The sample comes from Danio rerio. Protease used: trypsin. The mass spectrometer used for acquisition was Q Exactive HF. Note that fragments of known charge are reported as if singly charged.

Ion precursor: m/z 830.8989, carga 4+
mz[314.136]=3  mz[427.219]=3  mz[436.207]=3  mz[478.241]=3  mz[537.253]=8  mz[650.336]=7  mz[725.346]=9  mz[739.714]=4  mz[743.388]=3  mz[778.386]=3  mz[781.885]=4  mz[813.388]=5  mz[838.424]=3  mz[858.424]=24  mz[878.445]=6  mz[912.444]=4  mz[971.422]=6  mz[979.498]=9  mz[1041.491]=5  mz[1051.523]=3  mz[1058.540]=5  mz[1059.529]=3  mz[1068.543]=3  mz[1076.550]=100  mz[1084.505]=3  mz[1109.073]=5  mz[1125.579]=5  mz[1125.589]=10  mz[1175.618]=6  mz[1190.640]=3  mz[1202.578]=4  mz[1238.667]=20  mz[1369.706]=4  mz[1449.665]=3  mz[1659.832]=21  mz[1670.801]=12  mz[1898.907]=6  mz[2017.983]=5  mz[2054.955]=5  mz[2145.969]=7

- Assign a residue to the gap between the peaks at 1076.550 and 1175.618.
  They sit 99.068 apart, and that matches valine (V) (residue mass 99.068).

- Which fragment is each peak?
  314.136,b3-H2O
427.219,int PTDI
436.207,y4
478.241,b9^2+
537.253,y5
650.336,y6
743.388,b7
778.386,b15^2+
858.424,b8
878.445,y8
979.498,y9
1051.523,b10-NH3
1058.540,y10-H2O
1059.529,y10-NH3
1076.550,y10
1125.579,b11
1175.618,y11
1238.667,b12
1369.706,b13
1670.801,b16
1898.907,b18
2145.969,b20

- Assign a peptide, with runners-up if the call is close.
  GHHVAQLDPLGIMDADLDSC(cam)VPTDIITSSDK
Confidence: very high

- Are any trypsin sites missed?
  No site was missed.

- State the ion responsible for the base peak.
  The ion y10 accounts for m/z 1076.550: the last 10 residues (PTDIITSSDK), charge 1+.